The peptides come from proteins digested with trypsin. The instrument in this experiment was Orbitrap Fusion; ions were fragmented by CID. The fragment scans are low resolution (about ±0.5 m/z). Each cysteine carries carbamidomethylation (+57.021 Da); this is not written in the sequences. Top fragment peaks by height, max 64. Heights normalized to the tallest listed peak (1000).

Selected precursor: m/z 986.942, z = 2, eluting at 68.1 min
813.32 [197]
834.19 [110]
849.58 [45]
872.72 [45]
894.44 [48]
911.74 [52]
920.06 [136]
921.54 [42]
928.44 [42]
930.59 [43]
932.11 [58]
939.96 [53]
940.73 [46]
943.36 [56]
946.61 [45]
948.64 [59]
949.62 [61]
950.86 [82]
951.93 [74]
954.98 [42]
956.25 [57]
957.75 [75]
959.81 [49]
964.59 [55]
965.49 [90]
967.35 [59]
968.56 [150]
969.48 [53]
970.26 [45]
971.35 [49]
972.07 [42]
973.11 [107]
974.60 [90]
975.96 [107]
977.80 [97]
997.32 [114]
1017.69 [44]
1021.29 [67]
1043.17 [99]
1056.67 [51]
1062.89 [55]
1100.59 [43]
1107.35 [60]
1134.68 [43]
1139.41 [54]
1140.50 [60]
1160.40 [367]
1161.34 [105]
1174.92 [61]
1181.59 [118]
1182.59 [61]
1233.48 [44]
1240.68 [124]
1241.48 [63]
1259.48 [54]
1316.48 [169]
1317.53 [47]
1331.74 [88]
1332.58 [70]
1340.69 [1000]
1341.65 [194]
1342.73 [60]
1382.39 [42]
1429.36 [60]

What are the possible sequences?
VEAEDLGVYYCFQGSHV (0.99)

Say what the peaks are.
813.32 b8
834.19 y7
977.80 p-H2O++
997.32 y8
1139.41 b10
1160.40 y9
1161.34 y9 isotope
1259.48 y10
1316.48 y11
1317.53 y11 isotope

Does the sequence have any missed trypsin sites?
It has none.

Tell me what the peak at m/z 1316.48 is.
m/z 1316.48, ion y11, the last 11 residues (GVYYCFQGSHV), charge 1+.

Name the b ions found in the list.
b8 and b10.